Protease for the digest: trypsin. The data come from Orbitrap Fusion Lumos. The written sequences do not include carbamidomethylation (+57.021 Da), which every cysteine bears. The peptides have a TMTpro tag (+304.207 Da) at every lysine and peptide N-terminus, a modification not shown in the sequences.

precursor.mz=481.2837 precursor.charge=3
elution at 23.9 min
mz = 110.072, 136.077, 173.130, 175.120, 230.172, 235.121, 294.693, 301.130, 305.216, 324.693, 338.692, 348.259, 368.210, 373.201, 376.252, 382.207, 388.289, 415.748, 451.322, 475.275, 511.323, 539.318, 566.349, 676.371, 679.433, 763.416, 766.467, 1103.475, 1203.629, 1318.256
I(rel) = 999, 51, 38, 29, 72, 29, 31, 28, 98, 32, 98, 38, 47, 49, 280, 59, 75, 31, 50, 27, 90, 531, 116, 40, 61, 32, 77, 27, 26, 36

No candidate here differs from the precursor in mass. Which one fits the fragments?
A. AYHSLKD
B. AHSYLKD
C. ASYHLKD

Pick A, AYHSLKD. b and y ions that find a matching peak: 9 for A, 5 for B and 5 for C.

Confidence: secure, 98%
Interpreted peaks: 566.35 (y2) | 679.43 (y3) | 766.47 (y4) | 376.25 (b1) | 539.32 (b2) | 676.37 (b3) | 338.69 (b3^2+) | 763.42 (b4) | 382.21 (b4^2+) | 373.20 (b4-H2O^2+) | 348.26 (a1) | 511.32 (a2) | 475.28 (prec-H2O^3+) | 301.13 (int YH) | 110.07 (Imm-H) | 136.08 (Imm-Y) | 305.22 (cleaved tag)